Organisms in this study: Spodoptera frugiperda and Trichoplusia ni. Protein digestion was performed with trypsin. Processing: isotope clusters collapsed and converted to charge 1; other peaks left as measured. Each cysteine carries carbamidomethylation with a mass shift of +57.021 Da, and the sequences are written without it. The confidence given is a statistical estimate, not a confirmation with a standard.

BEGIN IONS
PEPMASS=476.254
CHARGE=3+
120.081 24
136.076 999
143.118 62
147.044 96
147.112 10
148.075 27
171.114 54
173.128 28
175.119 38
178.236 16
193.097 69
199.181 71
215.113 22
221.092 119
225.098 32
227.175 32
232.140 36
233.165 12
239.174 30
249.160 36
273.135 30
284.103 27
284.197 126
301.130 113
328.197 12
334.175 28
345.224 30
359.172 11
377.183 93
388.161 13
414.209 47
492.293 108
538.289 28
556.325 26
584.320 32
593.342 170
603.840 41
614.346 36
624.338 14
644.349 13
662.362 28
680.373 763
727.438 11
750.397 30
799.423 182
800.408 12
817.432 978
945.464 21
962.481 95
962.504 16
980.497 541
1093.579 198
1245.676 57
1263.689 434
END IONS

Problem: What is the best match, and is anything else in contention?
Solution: YGLLYHSTFIGR, 99%

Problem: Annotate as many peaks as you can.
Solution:
- imm F, 120.081
- imm Y, 136.076
- GL-CO internal, 143.118
- GL internal, 171.114
- y1, 175.119
- a2, 193.097
- LL-CO internal, 199.181
- y2-NH3, 215.113
- b2, 221.092
- HS internal, 225.098
- LL internal, 227.175
- y2, 232.140
- YH-CO internal, 273.135
- GLL internal, 284.197
- YH internal, 301.130
- y3-NH3, 328.197
- b3, 334.175
- y3, 345.224
- YHS internal, 388.161
- y4, 492.293
- y9-H2O^2+, 538.289
- y5, 593.342
- y10^2+, 603.840
- y6-H2O, 662.362
- y6, 680.373
- y7-H2O, 799.423
- y7-NH3, 800.408
- y7, 817.432
- y8-H2O, 962.481
- y8, 980.497
- y9, 1093.579
- y11-H2O, 1245.676
- y11, 1263.689

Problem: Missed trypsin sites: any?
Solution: No, none.

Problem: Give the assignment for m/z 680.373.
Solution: m/z 680.373, ion y6, the last 6 residues (STFIGR), charge 1+.

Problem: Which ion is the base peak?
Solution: m/z: 136.076 | Ion: imm Y | Description: the immonium ion of tyrosine